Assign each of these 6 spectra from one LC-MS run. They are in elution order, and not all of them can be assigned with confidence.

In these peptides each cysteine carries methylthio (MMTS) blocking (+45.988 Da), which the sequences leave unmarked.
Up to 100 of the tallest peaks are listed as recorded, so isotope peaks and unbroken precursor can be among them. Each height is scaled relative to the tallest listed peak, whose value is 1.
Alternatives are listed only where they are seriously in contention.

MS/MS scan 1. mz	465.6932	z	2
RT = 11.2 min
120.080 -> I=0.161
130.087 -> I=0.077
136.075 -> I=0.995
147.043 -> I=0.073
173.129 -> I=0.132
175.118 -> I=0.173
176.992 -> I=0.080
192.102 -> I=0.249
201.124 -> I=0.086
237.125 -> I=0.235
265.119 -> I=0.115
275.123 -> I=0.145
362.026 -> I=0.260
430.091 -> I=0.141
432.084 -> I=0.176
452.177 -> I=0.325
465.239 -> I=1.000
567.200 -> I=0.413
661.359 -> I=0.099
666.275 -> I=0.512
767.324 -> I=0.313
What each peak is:
mz,ion
136.08,Imm-Y
666.28,y5
567.20,y4
452.18,y3
767.32,y6
237.13,a2
175.12,y1
173.13,internal TV-CO
265.12,b2
201.12,internal TV
Suggested sequence: YTVN[+0.9840]QCR
Confidence in the match: very strong

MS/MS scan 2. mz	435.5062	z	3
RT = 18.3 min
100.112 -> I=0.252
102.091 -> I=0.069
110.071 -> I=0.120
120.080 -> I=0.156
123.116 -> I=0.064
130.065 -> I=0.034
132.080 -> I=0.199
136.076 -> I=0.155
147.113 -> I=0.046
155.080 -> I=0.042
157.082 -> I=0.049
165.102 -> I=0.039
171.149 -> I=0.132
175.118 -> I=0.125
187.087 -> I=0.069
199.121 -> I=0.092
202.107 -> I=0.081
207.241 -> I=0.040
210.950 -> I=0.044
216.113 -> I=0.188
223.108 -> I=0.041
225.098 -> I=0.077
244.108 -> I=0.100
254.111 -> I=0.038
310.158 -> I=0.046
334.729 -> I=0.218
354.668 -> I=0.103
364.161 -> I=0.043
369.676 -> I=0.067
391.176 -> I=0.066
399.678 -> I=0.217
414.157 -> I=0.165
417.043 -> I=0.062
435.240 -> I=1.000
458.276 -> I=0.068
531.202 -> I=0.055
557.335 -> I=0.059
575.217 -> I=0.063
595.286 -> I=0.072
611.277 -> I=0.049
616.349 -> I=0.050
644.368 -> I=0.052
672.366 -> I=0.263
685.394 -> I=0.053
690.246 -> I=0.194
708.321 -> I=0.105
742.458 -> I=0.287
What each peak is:
mz,ion
690.25,y5
216.11,a2
414.16,y6++
120.08,Imm-F
175.12,y1
110.07,Imm-H
244.11,b2
391.18,b3
575.22,y4
531.20,y8++
Suggested sequence: GWFSHN[+0.9840]CNHR
Confidence in the match: very strong

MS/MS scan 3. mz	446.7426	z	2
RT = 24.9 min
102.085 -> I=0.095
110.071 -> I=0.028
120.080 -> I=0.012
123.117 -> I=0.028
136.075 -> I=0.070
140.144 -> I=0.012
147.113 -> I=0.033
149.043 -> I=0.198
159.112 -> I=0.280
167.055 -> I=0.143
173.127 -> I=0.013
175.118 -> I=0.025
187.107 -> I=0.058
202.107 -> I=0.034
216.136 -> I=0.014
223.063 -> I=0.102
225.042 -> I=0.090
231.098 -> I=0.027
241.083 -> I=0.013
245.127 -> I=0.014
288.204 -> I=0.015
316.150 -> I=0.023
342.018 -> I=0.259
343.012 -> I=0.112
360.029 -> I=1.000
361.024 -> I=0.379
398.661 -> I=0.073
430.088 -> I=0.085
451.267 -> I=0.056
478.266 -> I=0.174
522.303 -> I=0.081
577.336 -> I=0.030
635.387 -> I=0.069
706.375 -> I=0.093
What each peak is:
mz,ion
159.11,a2
478.27,y4
706.38,y6
187.11,b2
147.11,y1
577.34,y5
316.15,b3
216.14,y2-H2O
120.08,Imm-F
Suggested sequence: SVEVPFSK
Confidence in the match: moderate

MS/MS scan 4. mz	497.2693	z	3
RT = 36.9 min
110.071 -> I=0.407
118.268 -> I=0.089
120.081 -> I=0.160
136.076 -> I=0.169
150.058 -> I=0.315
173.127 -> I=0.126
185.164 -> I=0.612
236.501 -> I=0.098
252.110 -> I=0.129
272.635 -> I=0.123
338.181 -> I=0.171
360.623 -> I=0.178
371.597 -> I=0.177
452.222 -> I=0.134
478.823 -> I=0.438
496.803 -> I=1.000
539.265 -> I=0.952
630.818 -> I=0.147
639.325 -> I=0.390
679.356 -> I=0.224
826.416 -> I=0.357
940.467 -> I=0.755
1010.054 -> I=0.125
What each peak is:
mz,ion
539.27,y8++
940.47,y7
185.16,a2
110.07,Imm-H
639.33,y10++
826.42,y6
679.36,y5
338.18,y2
136.08,Imm-Y
120.08,Imm-F
630.82,y10-NH3++
452.22,y3
252.11,internal HN
Suggested sequence: LVSIHNFNINYR
Confidence in the match: very strong

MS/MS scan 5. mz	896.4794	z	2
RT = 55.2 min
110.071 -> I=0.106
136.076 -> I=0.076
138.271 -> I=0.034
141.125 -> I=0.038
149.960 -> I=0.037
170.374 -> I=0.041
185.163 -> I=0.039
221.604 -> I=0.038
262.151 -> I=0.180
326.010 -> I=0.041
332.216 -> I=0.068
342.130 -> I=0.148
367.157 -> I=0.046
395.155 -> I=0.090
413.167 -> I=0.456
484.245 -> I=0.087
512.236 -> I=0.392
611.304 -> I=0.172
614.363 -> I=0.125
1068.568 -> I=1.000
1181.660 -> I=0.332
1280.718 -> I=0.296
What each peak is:
mz,ion
1068.57,y10
413.17,b4
512.24,b5
1181.66,y11
1280.72,y12
611.30,b6
342.13,b3
614.36,y6
395.16,b4-H2O
Suggested sequence: [+26.0157]-EGEAVVLPEVEPGLTAR
Confidence in the match: weak

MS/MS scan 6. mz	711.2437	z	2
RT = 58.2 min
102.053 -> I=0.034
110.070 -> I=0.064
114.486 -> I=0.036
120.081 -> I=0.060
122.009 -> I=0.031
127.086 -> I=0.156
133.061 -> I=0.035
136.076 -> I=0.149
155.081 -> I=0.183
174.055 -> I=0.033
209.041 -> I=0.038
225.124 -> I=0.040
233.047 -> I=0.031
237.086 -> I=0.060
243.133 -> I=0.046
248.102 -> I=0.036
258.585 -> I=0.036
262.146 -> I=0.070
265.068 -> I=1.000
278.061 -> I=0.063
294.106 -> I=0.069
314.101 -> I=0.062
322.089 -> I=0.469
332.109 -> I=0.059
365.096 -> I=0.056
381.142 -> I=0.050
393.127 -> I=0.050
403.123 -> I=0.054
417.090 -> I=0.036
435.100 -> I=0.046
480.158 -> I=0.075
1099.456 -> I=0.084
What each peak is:
mz,ion
265.07,y2
322.09,y3
155.08,internal GP
127.09,internal GP-CO
136.08,Imm-Y
480.16,y5
278.06,internal CQ
314.10,b3-H2O
332.11,b3
365.10,internal SCQ
393.13,y4
Suggested sequence: EDSCQLGYSAGPC
Confidence in the match: strong

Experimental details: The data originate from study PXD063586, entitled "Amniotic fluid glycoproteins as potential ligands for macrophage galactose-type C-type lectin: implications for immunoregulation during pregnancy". The sample was taken from Homo sapiens. The study tests whether human amniotic fluid glycoproteins bind the macrophage galactose-type C-type lectin (MGL, CLEC10A), a possible immunoregulatory route during pregnancy. Amniotic fluid proteins were isolated by MGL pull-down and by the GalNAc-binding lectins WFL and VVL, and identified by LC-MS/MS. MGL-isolated proteins were also separated by gel into fractions. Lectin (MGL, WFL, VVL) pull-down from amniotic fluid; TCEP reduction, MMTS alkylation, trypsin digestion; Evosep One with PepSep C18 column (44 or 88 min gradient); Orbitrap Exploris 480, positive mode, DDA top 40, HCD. The enzyme used for digestion was trypsin. Note that the instrument was Orbitrap Exploris 480.